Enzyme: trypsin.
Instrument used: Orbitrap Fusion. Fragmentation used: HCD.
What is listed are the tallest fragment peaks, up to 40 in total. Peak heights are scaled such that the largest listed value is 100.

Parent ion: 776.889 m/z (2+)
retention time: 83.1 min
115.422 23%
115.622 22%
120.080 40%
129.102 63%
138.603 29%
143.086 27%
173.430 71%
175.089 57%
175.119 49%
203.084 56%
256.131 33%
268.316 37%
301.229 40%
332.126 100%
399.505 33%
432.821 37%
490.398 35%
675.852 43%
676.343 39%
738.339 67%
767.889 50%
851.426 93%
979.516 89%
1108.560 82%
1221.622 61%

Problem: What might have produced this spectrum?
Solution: MAELEKLEEAFSR
Confidence: almost certain, 99%

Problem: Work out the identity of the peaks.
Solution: [(120.08, "imm F"), (175.09, "a2"), (175.12, "y1"), (203.08, "b2"), (332.13, "b3"), (675.85, "y11^2+"), (738.34, "y6"), (767.89, "prec-H2O^2+"), (851.43, "y7"), (979.52, "y8"), (1108.56, "y9")]

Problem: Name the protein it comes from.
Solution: Leucine zipper protein 1 (LUZP1, Q86V48), residues 117 to 129.

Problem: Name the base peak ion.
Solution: That peak, m/z 332.126, is b3: the first 3 residues (MAE), charge 1+.

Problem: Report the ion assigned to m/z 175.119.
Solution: The signal at m/z 175.119 corresponds to y1, namely the last residue (R), charge 1+.

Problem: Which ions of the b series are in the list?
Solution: b2 and b3.